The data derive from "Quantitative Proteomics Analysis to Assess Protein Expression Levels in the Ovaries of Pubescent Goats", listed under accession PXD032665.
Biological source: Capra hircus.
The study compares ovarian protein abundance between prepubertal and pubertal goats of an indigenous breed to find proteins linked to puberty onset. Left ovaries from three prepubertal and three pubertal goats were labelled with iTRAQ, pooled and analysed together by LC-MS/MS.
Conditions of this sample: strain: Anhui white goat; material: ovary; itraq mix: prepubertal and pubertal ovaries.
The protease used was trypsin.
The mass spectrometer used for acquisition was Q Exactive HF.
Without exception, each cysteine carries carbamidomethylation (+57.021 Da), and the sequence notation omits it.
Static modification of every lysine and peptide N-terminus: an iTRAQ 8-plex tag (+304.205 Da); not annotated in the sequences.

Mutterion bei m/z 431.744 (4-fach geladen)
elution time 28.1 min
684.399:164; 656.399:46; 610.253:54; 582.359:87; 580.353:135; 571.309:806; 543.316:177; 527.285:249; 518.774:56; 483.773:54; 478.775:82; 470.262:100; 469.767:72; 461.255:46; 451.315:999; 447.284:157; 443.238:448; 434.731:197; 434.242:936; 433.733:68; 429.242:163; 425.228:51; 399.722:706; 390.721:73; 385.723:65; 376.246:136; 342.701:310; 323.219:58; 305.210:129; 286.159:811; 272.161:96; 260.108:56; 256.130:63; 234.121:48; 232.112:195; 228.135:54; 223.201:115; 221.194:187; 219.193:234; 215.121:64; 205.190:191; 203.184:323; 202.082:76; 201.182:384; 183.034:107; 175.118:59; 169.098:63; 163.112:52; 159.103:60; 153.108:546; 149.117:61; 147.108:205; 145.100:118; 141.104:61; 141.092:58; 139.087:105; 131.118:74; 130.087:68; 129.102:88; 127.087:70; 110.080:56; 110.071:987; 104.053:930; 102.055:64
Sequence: EHINSVSAMK (0.95)
Modified residues: only the fixed ones
Molecular formula: C60[13C]14H126N20[15N]2O22S
Monoisotopic mass: 1722.9548 Da
Matched intensity: 55%
Bond coverage: 6 of 9
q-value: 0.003
Observed mass: 1722.947 Da
Residues whose order the peaks leave open: E1-H2, V6-A8
Peaks accounted for:
102.055	imm E
104.053	imm M
110.071	imm H
202.082	internal NS
228.135	internal IN
286.159	b2++
305.210	intact tag
342.701	b3++
390.721	b4-H2O++
399.722	b4++
434.731	b5-NH3++
443.238	b5++
451.315	y1+
483.773	b6-H2O++
527.285	b7-H2O++
543.316	a2+
571.309	b2+
582.359	y2+
656.399	a3+
684.399	b3+